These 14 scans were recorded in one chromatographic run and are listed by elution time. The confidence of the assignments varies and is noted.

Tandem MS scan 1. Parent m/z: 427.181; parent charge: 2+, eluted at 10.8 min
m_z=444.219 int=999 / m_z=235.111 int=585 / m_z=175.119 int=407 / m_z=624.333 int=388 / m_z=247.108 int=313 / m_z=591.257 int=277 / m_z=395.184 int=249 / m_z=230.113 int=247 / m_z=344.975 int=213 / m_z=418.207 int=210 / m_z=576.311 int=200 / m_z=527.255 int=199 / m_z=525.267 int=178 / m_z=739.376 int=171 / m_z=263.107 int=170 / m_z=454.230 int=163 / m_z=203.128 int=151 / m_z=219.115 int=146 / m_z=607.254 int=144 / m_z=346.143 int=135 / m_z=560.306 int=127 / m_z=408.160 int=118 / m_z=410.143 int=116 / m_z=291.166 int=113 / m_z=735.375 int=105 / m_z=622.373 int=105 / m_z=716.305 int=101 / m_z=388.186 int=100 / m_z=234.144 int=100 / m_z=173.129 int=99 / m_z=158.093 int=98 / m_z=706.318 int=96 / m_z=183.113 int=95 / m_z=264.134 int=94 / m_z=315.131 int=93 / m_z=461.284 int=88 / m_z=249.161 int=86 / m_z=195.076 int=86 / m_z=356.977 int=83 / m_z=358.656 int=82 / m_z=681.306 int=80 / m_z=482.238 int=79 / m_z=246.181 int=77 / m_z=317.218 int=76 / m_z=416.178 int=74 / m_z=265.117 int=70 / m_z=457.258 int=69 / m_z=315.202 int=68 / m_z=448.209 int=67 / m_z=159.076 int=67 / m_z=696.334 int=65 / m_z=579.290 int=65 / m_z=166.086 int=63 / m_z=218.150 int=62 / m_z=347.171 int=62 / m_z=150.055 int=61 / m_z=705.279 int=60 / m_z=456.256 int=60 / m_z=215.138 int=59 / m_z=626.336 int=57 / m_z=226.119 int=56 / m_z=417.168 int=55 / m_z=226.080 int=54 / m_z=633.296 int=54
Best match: M(+15.99)VM(+31.99)PGDR
How sure: fairly high
Other candidates: none
Formula: C32H56N10O13S2; Cleavages seen: 5 of 6; Order not fixed by the main ion series: G5-D6
Fragment assignments:
444.219  y4
175.119  y1
247.108  b2
395.184  parent-64^2
219.115  a2
607.254  y5
346.143  b3-64
410.143  b3
158.093  y1-17
706.318  y6
183.113  b2-64
347.171  y3

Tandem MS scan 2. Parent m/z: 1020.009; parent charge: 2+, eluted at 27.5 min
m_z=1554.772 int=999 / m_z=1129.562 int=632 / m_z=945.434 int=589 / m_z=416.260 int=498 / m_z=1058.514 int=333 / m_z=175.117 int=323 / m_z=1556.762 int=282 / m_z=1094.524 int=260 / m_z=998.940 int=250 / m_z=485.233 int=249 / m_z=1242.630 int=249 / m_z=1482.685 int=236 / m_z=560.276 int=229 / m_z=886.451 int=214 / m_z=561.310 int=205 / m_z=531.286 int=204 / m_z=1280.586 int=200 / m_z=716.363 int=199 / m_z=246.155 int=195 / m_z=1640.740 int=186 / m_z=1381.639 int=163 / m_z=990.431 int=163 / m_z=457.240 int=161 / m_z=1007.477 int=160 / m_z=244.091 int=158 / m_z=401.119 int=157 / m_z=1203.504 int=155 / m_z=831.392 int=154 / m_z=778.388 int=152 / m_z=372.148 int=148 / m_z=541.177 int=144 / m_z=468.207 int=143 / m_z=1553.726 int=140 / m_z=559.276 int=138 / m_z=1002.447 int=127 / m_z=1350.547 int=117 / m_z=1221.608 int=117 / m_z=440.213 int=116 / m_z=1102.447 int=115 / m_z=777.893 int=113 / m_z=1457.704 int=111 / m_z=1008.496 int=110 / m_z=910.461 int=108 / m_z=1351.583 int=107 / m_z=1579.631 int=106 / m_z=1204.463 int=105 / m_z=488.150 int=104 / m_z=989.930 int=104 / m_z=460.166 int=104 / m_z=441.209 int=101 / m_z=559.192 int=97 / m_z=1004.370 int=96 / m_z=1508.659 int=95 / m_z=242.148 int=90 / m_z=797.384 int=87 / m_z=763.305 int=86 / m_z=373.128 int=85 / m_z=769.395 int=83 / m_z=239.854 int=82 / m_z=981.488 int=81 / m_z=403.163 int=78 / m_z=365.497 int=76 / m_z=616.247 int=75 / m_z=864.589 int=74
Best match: IGANEPSQLAINDNAN(+0.98)GLAR
How sure: high
Other candidates: none
Formula: C84H139N27O32; Cleavages seen: 12 of 19; Order not fixed by the main ion series: I1-A3, N4-E5, P6-Q8, N14-A15, G17-L18
Fragment assignments:
1554.772  y15
1129.562  y11
945.434  y9
416.260  y4
1058.514  y10
175.117  y1
485.233  b5
1242.630  y12
531.286  y5
716.363  y7
246.155  y2
457.240  a5
244.091  int NE
831.392  y8
778.388  y15^2 iso1
372.148  int GANE
468.207  b5-17
777.893  y15^2
910.461  b9
242.148  b3
797.384  b8
981.488  b10

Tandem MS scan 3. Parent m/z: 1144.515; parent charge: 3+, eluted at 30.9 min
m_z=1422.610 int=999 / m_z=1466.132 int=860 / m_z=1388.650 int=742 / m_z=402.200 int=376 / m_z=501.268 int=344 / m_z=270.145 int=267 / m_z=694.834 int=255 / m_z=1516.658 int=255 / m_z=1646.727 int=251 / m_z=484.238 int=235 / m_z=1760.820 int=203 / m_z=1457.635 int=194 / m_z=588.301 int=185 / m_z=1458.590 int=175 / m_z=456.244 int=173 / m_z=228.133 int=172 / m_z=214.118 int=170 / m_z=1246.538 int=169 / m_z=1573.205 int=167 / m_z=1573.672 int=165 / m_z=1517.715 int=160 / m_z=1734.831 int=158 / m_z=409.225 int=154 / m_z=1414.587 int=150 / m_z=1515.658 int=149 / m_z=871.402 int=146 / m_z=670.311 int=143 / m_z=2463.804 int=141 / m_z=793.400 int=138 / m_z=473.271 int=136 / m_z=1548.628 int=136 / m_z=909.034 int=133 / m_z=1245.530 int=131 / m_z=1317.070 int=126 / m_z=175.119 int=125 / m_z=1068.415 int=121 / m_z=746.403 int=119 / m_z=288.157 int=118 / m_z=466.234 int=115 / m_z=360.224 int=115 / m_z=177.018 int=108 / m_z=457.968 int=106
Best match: not identified

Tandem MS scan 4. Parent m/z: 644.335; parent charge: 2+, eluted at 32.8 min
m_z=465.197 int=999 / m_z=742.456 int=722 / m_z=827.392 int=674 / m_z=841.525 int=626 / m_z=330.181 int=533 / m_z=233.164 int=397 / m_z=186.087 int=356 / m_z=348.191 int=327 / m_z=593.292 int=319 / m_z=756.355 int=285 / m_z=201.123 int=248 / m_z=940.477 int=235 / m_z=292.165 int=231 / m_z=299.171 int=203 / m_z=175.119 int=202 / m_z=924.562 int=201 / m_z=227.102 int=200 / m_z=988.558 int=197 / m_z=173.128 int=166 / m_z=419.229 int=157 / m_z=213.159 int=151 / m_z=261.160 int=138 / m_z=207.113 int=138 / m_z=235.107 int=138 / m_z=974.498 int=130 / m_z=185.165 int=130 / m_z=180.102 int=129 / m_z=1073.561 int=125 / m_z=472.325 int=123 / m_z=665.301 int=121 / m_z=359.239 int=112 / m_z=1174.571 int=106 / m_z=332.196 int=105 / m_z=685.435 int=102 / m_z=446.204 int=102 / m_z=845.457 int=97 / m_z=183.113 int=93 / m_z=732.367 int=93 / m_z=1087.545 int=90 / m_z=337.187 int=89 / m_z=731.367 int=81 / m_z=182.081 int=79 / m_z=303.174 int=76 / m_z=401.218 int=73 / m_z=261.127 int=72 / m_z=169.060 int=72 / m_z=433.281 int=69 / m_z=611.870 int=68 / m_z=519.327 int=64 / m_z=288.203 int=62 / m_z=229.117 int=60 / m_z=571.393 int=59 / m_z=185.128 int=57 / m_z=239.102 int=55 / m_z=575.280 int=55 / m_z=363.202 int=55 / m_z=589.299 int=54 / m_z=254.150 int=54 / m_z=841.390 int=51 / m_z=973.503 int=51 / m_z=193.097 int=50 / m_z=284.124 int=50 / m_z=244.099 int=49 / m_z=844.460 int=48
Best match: ISFIAYKPEGY
How sure: high
Other candidates: none
Formula: C63H90N12O17; Cleavages seen: 9 of 10; Order not fixed by the main ion series: P8-E9
Fragment assignments:
465.197  y4
827.392  y7
330.181  b3-18
348.191  b3
593.292  y5
756.355  y6
201.123  b2
940.477  y8
173.128  a2
419.229  int SFIA
1174.571  y10
332.196  int FIA
183.113  b2-18
1087.545  y9
182.081  y1
239.102  y2
575.280  y5-18
363.202  int AYK
284.124  int PEG

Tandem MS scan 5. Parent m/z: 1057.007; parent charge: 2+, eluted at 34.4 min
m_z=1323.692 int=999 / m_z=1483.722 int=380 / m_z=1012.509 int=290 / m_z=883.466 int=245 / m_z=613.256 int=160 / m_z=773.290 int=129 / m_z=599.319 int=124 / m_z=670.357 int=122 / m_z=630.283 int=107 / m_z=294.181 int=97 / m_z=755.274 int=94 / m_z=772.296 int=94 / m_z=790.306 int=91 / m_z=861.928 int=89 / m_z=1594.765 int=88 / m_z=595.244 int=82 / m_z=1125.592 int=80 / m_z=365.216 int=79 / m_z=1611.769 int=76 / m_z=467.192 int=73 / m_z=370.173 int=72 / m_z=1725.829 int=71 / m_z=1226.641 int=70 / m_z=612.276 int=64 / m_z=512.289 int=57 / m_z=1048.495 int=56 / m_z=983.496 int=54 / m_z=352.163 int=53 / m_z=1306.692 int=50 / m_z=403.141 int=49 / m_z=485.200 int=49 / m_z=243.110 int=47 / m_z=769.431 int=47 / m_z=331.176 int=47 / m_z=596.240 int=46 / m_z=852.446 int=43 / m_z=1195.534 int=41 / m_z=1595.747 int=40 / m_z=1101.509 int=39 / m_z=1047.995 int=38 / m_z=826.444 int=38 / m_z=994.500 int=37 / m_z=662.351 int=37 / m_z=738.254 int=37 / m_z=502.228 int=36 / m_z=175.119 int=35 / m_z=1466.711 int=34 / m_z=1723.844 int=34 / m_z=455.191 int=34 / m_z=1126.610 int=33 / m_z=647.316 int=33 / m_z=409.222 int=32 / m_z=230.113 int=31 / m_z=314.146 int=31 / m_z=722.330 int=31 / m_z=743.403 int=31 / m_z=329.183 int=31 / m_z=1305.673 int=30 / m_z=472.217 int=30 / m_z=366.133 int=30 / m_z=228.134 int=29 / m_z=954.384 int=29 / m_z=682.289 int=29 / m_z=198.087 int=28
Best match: GTGTANQC(+57.02)PTIEGGVASFAFK
How sure: high
Other candidates: none
Formula: C91H141N25O31S; Cleavages seen: 15 of 20; Order not fixed by the main ion series: G1-A5, F20-K21
Fragment assignments:
1323.692  y13
1483.722  y14
1012.509  y10
883.466  y9
613.256  b7-17
773.290  b8-17
599.319  y5
670.357  y6
630.283  b7
294.181  y2
772.296  b8-18
790.306  b8
1594.765  y15-17
1125.592  y11
365.216  y3
1611.769  y15
370.173  b5-18
1725.829  y16
1226.641  y12
612.276  b7-18
512.289  y4
1048.495  parent-17^2
403.141  int NQC(+57.02)
485.200  b6-17
243.110  int NQ
769.431  y7
1101.509  b11
1047.995  parent-18^2
826.444  y8
994.500  y10-18
662.351  y13^2
502.228  b6
1466.711  y14-17
230.113  int GTA
314.146  int ANQ
1305.673  y13-18
228.134  int GVA
198.087  b3-18

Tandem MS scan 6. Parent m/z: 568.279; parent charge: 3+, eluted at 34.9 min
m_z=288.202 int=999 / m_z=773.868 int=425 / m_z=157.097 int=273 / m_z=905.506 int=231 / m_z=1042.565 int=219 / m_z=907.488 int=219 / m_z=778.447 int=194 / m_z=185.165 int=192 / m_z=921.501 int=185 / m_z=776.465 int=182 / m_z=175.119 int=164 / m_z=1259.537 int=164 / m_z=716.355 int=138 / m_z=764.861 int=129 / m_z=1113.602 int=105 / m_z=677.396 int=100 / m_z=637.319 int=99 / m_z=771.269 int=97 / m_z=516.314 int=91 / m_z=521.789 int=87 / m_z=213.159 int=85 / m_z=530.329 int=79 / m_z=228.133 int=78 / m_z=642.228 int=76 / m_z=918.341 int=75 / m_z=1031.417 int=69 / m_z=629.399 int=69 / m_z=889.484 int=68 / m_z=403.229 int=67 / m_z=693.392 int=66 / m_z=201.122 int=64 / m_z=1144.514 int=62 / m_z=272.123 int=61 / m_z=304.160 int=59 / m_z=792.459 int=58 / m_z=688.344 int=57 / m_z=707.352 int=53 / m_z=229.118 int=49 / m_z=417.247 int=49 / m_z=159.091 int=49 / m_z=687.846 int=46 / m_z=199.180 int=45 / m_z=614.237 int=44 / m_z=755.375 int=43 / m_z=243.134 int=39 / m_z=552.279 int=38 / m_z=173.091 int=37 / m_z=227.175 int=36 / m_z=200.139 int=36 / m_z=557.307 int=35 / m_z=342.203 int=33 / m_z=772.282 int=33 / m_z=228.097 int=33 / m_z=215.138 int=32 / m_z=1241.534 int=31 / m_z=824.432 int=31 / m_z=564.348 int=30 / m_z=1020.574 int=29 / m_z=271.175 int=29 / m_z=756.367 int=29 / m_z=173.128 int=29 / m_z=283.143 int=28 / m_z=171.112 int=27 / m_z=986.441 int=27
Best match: GVN(+0.98)GTC(+57.02)AHEFIIDLR
How sure: high
Other candidates: none
Formula: C73H115N21O24S; Cleavages seen: 13 of 14; Order not fixed by the main ion series: G1-V2
Fragment assignments:
288.202  y2
773.868  y13^2
157.097  b2
905.506  y7
1042.565  y8
776.465  y6
175.119  y1
716.355  y12^2
764.861  b14^2
1113.602  y9
637.319  y10^2
516.314  y4
521.789  y8^2
629.399  y5
403.229  y3
201.122  int ID-28
272.123  b3
688.344  y11^2 iso1
707.352  y12-18^2
229.118  int ID
687.846  y11^2
199.180  int II-28
227.175  int II
557.307  y9^2
342.203  int IID
271.175  y2-17

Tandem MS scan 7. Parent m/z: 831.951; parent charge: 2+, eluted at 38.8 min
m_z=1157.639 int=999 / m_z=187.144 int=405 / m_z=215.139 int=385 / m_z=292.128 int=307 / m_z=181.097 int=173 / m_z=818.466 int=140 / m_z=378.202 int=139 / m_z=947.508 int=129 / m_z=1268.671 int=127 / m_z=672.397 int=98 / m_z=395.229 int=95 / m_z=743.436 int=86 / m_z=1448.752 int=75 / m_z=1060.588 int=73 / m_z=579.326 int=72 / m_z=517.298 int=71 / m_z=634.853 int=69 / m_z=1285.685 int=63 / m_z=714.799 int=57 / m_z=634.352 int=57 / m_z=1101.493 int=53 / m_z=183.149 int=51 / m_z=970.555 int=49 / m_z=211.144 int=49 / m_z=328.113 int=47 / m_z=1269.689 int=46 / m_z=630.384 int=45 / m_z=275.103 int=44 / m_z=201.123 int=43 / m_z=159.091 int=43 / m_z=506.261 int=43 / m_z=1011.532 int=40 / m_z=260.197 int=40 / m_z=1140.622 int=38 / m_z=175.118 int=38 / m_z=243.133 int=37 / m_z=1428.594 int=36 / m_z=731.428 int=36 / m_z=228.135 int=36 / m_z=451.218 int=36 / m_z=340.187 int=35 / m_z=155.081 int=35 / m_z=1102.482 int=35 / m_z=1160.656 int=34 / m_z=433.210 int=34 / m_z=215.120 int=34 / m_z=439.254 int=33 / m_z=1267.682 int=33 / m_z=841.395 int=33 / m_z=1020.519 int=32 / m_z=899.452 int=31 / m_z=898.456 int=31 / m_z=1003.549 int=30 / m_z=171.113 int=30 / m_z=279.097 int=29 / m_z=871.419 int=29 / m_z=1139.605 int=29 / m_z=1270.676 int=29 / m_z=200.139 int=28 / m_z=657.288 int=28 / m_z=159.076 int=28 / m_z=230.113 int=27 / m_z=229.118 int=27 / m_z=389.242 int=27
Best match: TLYQPLESTIQELK
How sure: high
Other candidates: none
Formula: C75H123N17O25; Cleavages seen: 11 of 13; Order not fixed by the main ion series: T1-L2, L13-K14
Fragment assignments:
1157.639  y10
187.144  a2
215.139  b2
292.128  int YQ
818.466  y7
378.202  b3
947.508  y8
1268.671  y11-17
1448.752  y12
1060.588  y9
579.326  y10^2
517.298  y4
634.853  y11-18^2 iso1
1285.685  y11
634.352  y11-18^2
183.149  int PL-28
211.144  int PL
630.384  y5
506.261  b4
260.197  y2
1140.622  y10-17
243.133  int LE
731.428  y6
340.187  int PLE
1267.682  y11-18
389.242  y3

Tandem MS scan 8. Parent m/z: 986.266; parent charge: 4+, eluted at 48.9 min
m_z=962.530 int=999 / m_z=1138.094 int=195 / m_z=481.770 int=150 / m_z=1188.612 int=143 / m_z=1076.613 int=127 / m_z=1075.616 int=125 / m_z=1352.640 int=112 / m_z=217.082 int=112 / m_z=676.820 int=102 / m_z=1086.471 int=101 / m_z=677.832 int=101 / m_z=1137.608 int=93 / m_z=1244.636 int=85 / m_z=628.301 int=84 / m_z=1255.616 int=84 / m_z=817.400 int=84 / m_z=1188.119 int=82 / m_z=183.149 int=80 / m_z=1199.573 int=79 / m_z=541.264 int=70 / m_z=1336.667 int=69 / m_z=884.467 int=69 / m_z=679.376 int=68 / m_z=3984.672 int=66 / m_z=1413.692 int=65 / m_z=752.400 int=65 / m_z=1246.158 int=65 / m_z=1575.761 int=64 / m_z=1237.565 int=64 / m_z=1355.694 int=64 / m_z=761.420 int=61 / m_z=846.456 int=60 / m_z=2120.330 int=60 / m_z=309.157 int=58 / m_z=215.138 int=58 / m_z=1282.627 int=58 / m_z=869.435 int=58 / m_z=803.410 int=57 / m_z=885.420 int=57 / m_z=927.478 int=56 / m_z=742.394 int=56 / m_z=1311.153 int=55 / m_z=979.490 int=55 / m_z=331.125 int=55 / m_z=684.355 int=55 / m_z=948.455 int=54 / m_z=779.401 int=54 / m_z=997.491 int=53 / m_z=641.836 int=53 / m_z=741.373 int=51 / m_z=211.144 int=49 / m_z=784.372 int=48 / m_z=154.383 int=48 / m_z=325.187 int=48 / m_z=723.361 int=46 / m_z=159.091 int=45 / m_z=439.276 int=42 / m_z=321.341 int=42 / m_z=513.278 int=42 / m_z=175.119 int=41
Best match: SENPISLQADSLVVLTPDQDKEATSNLLPINFSGLSK as its M+1 isotope
How sure: low
Other candidates: SENPISLQADSLVVLTPDQDKEATSN(+0.98)LLPINFSGLSK - very low; SENPISLQADSLVVLTPDQ(+0.98)DKEATSNLLPINFSGLSK - very low
A deamidated peptide is hard to tell from a heavier isotope of the unmodified one.
Fragment assignments (top candidate):
962.530  y9
481.770  y9^2
1188.612  y22^2 iso1
1076.613  y10 iso1
1075.616  y10
217.082  b2
1244.636  y23^2
628.301  b6
1255.616  b12
1188.119  y22^2
183.149  int PI-28
541.264  b5
1336.667  b13-18
752.400  y7
215.138  int LT
869.435  b8
1311.153  b25-18^2
331.125  b3
741.373  b7
211.144  int PI
325.187  int NPI
723.361  b7-18

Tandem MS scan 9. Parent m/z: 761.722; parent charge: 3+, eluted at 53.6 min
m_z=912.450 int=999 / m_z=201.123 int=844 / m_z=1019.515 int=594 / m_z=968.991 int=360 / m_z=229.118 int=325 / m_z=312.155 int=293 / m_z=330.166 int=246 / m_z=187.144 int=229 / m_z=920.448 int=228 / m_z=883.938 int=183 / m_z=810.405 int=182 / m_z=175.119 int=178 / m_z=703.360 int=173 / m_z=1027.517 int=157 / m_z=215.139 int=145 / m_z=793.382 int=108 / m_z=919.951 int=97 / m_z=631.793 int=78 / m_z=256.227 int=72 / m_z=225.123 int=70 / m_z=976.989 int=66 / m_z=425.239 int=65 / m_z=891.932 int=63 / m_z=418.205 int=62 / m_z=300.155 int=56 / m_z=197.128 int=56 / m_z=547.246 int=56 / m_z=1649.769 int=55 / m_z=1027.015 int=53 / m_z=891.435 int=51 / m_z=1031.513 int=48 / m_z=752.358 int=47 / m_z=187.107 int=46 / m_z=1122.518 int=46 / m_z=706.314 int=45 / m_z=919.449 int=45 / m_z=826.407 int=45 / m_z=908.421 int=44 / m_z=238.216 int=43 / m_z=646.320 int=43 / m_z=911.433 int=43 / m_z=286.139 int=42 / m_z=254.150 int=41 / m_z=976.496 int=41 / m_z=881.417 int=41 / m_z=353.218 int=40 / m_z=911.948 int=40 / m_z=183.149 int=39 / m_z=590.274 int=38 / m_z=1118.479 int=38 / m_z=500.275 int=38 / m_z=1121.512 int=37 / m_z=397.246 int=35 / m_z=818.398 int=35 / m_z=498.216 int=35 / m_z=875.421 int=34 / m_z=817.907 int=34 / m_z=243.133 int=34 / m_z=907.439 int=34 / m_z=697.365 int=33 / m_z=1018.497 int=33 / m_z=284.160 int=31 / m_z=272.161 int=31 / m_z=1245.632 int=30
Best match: not identified

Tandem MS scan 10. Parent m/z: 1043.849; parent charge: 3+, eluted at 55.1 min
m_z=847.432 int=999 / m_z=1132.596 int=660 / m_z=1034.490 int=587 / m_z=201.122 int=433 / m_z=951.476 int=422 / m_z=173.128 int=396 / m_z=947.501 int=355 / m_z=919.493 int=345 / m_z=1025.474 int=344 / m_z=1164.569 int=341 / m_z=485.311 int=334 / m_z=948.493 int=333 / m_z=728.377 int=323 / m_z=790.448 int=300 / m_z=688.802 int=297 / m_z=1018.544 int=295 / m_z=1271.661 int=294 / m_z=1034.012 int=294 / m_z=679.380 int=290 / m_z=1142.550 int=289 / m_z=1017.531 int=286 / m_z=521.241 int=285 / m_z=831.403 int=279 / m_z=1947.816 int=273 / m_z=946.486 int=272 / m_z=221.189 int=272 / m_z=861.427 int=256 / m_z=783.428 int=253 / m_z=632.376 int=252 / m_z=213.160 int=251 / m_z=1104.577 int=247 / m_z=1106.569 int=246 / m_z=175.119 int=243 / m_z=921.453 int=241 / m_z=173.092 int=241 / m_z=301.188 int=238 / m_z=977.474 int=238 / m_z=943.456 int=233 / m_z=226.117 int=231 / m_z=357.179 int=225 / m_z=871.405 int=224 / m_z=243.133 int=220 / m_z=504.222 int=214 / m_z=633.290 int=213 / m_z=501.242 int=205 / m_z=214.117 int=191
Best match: TVVDAFLDSLPSM(+15.99)FQDNVNVESAFGPALK as its M+2 isotope
How sure: low
Other candidates: TVVDAFLDSLPSM(+15.99)FQDN(+0.98)VNVESAFGPALK as its M+1 isotope - very low; TVVDAFLDSLPSM(+15.99)FQ(+0.98)DNVNVESAFGPALK as its M+1 isotope - very low
A deamidated peptide is hard to tell from a heavier isotope of the unmodified one.
Fragment assignments (top candidate):
1132.596  y11
201.122  b2
173.128  a2
919.493  y9
1025.474  y19-17^2
485.311  y5
790.448  y8
1018.544  y10
1034.012  y19^2
861.427  b8
632.376  y6
943.456  y26^3
226.117  int GPA

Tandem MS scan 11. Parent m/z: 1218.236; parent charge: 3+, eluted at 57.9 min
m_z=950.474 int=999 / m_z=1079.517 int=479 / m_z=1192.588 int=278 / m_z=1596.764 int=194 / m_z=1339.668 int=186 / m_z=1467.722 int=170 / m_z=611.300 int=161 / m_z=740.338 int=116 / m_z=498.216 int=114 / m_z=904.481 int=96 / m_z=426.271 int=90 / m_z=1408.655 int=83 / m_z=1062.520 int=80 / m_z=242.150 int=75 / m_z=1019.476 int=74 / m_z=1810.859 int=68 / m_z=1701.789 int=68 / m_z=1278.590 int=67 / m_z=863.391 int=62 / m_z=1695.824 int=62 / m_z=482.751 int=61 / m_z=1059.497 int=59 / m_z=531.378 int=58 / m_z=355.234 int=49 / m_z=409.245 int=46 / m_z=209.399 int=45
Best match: QLLAN(+0.98)GYSDVSEESTFTNVEQFLEPLELC(+57.02)YR
How sure: medium
Other candidates: QLLANGYSDVSEESTFTN(+0.98)VEQFLEPLELC(+57.02)YR - very low
Fragment assignments (top candidate):
950.474  y7
1079.517  y8
1192.588  y9
1596.764  y12
1339.668  y10
1467.722  y11
611.300  y4
740.338  y5
498.216  y3
426.271  b4
1062.520  b10
242.150  b2
1278.590  b12
1695.824  y13
355.234  b3
409.245  b4-17

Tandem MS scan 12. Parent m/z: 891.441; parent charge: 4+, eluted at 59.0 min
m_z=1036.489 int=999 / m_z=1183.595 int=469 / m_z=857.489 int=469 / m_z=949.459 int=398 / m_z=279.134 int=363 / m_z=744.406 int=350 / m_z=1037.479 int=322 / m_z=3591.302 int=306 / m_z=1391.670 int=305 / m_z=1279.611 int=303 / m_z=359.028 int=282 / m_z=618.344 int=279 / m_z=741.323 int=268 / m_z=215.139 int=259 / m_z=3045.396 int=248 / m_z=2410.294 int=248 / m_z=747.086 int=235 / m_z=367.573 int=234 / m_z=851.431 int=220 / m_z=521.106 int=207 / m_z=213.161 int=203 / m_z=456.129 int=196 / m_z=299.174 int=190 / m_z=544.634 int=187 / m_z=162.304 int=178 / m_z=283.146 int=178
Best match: IQGIGAGFIPGNLDQDVMDEVIEISSDEAVETAK as its M+2 isotope
How sure: low
Other candidates: none
Fragment assignments:
1036.489  y10
857.489  b9
949.459  y9
744.406  b8
1391.670  y13
618.344  y6
299.174  b3

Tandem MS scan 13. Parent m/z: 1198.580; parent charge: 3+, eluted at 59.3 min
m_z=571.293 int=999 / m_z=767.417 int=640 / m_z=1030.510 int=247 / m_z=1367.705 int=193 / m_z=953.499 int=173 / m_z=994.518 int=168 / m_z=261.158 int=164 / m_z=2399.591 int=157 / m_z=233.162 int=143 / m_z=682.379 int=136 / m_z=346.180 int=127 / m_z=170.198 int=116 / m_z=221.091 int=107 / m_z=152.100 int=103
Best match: FLLPASEC(+57.02)EYTLNSLLDELSTDQWPVPQGNR as its M+1 isotope
How sure: low
Other candidates: FLLPASEC(+57.02)EYTLN(+0.98)SLLDELSTDQWPVPQGNR - very low
A deamidated peptide is hard to tell from a heavier isotope of the unmodified one.
Fragment assignments (top candidate):
571.293  y5
767.417  y7
953.499  y8
261.158  b2
233.162  a2
346.180  y3

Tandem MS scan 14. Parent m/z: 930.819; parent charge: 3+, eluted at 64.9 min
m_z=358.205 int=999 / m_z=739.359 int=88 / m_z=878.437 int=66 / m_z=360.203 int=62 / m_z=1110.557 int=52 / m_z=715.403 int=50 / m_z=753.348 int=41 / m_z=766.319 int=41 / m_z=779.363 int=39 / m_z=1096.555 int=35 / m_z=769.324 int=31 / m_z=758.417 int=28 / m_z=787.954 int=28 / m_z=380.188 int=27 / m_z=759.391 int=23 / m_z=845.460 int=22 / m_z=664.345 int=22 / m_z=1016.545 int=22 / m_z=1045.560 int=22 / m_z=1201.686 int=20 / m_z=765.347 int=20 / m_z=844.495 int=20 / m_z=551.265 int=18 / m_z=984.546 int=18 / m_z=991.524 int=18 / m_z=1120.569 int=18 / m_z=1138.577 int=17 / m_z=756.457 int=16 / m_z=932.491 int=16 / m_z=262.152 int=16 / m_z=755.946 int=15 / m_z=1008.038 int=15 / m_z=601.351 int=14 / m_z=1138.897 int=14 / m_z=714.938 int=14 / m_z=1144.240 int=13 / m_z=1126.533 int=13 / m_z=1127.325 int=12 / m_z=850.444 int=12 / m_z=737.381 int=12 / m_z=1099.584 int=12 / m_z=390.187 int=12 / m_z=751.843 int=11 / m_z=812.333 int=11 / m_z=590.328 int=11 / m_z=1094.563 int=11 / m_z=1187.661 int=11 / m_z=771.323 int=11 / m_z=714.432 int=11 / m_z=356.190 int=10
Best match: no confident match

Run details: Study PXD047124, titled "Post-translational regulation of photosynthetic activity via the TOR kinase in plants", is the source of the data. Sampled organism(s): Nicotiana benthamiana. Sample details: material: leaf; treatment: biotin labelling; time: 2 h; extract: streptavidin enrichment of biotinylated proteins. Cleaved with trypsin. Spectra were recorded on Q Exactive using HCD fragmentation.